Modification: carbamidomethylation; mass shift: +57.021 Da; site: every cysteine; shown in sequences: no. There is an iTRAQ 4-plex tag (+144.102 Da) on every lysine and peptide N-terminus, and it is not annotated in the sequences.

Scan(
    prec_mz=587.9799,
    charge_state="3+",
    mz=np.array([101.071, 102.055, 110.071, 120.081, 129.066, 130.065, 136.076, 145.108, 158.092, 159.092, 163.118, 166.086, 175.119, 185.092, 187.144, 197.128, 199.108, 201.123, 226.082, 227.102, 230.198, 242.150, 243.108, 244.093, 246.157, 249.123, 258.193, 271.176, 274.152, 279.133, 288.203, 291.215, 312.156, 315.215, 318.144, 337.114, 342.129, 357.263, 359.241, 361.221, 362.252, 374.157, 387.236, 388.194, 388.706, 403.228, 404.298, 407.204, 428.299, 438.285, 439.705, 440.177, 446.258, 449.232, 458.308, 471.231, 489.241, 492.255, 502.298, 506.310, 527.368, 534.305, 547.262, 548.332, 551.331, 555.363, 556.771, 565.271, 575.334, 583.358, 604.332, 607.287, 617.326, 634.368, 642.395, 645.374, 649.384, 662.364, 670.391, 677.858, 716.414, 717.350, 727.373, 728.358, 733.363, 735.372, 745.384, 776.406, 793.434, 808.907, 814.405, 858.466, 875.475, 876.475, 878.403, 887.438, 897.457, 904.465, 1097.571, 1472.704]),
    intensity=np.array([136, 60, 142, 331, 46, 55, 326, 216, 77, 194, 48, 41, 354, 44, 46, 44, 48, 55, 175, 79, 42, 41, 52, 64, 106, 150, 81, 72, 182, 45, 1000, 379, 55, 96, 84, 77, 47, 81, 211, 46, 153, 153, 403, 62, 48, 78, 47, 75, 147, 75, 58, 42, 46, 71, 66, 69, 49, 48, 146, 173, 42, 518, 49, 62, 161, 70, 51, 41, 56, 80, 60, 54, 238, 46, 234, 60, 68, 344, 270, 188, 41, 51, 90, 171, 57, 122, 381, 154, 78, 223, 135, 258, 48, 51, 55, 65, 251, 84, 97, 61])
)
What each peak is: y1 +R (175.12), y2 +L (288.20), y3 +N(+0.98) (403.23), y4 +V (502.30), y5 +D (617.33), y6 +Q (745.38), y7 +L (858.47), b1 +E (274.15), b2 +L (387.24), b3 +F (534.31), b4 +Q (662.36), b5 +N (776.41), b6 +Q (904.47), y1-NH3 (158.09), y2-NH3 (271.18), y6-H2O (727.37), y6-NH3 (728.36), b6-NH3 (887.44), a1 (246.16), a2 (359.24), a3 (506.31), a4 (634.37), a6 (876.48), int. QL (242.15), int. QN (243.11), int. QD (244.09), immonium Q (101.07), immonium E (102.06), immonium F (120.08), intact tag (145.11)
Peptide matches:
1. ELFQNQLQDVN(+0.98)LR (confidence 99%)
Formula: C74[13C]3H124N21[15N]O25
Error: -0.0 ppm
Explained intensity: 48%
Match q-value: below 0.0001
Observed mass: 1760.918 Da
Order not shown by the fragments: none

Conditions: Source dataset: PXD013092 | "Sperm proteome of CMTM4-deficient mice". Sample source (organism): Mus musculus. Digestion enzyme: trypsin. The spectra were recorded on Q Exactive.